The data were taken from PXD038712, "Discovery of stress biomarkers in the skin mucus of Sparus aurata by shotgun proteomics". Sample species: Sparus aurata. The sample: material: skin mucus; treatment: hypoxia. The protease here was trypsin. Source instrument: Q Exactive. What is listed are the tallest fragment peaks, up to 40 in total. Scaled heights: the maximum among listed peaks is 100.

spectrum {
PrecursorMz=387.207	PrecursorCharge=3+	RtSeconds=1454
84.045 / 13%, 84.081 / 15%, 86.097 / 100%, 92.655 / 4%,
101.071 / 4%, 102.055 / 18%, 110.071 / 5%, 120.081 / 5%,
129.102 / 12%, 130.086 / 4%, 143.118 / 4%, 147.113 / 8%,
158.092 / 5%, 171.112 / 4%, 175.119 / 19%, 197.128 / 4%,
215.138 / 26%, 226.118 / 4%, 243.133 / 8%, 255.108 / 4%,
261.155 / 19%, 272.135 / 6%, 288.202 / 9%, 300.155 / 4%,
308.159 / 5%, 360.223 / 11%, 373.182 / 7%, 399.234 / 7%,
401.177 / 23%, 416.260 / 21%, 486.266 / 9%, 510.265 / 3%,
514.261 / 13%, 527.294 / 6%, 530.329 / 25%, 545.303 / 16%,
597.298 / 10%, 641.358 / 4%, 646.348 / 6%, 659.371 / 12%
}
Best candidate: DREITEQIR
P(correct): 0.99
PTMs: none
Backbone bonds with an ion: 7 of 8
Protein match: Uncharacterized LOC115571939 (LOC115571939, A0A671WYR0)
Protein positions: 845-853
Peak identities: imm E-H2O (84.05), imm L/I (86.10), imm Q (101.07), imm E (102.06), y1-NH3 (158.09), y1 (175.12), internal-IT-H2O (197.13), internal-IT (215.14), internal-EI (243.13), b2-NH3 (255.11), b2 (272.14), y2 (288.20), b5^2+ (308.16), a3 (373.18), y3-NH3 (399.23), b3 (401.18), y3 (416.26), a4 (486.27), b4 (514.26), y4-H2O (527.29), y4 (545.30), b5-H2O (597.30), y5 (646.35)